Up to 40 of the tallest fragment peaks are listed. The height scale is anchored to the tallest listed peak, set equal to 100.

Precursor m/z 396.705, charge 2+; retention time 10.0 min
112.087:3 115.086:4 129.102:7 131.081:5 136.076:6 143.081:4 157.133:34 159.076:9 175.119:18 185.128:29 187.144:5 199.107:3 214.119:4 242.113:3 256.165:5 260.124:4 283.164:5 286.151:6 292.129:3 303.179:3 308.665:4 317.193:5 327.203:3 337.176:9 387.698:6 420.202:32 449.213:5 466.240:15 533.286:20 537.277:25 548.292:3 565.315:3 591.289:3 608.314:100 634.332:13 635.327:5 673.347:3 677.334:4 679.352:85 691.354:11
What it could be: {"TGTLCAAR": "99%"}
PTMs: none; Chemical formula: C31H57N11O11S; Theoretical neutral mass: 791.3960 Da; Share of listed intensity explained: 29%; Cleavages seen: 6 of 7; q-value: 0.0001; Measured neutral mass: 791.395 Da
Ion assignments:
112.087 3 Imm-R-NH3
115.086 4 ?
129.102 7 ?
131.081 5 a2
136.076 6 ?
143.081 4 ?
157.133 34 ?
159.076 9 b2
175.119 18 y1
185.128 29 ?
187.144 5 ?
199.107 3 ?
214.119 4 ?
242.113 3 b3-H2O
256.165 5 ?
260.124 4 b3
283.164 5 ?
286.151 6 ?
292.129 3 ?
303.179 3 ?
308.665 4 y6-H2O^2
317.193 5 y3
327.203 3 ?
337.176 9 y7-H2O^2
387.698 6 prec-H2O^2
420.202 32 y4
449.213 5 ?
466.240 15 ?
533.286 20 y5
537.277 25 ?
548.292 3 ?
565.315 3 ?
591.289 3 ?
608.314 100 ?
634.332 13 y6
635.327 5 ?
673.347 3 y7-H2O
677.334 4 ?
679.352 85 ?
691.354 11 y7
Apparently also in the isolation window: IAAAYQR (2+), giving 185.128 is b2; 256.165 is b3; 303.179 is y2; 327.203 is b4; 466.240 is y3; 537.277 is y4; 608.314 is y5; 679.352 is y6

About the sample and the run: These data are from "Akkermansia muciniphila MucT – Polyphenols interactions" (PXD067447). The sample was prepared from Akkermansia muciniphila ATCC BAA-835. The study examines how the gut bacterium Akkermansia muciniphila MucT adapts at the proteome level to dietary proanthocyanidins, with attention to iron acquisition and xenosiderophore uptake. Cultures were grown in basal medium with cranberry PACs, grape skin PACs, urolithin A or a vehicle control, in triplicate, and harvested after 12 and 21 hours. Conditions of this sample: strain: MucT (ATCC BAA-835); material: cells; medium: basal medium; treatment: vehicle control; time: 12 h. Proteins were cut into peptides with trypsin. The instrument in this experiment was Orbitrap Exploris 480; ions were fragmented by HCD.